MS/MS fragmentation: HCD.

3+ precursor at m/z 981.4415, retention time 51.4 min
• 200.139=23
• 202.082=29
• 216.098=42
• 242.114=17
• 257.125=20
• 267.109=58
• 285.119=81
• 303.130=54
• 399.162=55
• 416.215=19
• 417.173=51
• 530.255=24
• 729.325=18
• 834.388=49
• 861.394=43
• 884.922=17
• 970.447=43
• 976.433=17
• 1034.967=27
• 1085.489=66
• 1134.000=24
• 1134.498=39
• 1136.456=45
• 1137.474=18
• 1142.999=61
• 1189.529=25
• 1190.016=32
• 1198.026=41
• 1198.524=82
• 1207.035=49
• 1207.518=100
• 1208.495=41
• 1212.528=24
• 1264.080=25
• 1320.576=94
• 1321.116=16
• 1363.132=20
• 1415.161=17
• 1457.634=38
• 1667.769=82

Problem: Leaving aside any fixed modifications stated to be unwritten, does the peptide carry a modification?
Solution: Yes. Modification list: carbamylation on the N-terminus and carbamidomethylation on C18.

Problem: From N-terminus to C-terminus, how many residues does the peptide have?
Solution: Peptide length = 26 residues.

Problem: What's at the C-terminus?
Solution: A (alanine).

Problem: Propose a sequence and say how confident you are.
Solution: (carb)-ASTNIQDTEGNTPLHLAC(cam)DEERVEEA, 0.99

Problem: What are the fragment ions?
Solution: b2 at 202.082, int TN at 216.098, b3-H2O at 285.119, b3 at 303.130, b4-H2O at 399.162, int STNI at 416.215, b4 at 417.173, b5 at 530.255, y12^2 at 729.325, y14^2 at 834.388, y7 at 861.394, y17^2 at 970.447, y18^2 at 1034.967, y19^2 at 1085.489, y20-H2O^2 at 1134.000, y20-NH3^2 at 1134.498, y9 at 1136.456, y20^2 at 1142.999, y21-H2O^2 at 1198.026, y21-NH3^2 at 1198.524, y21^2 at 1207.035, y11 at 1320.576, y12 at 1457.634, y14 at 1667.769

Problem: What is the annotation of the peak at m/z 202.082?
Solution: You are looking at b2 at m/z 202.082, which corresponds to the first 2 residues (AS), charge 1+.

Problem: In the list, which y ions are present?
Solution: y7, y9, y11, y12, y14, y17, y18, y19, y20 and y21.

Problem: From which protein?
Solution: 26S proteasome non-ATPase regulatory subunit 10 (PSMD10, O75832), residues 163 to 188.

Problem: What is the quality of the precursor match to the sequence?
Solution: Theoretical m/z = 981.4405, thus error = +1.1 ppm.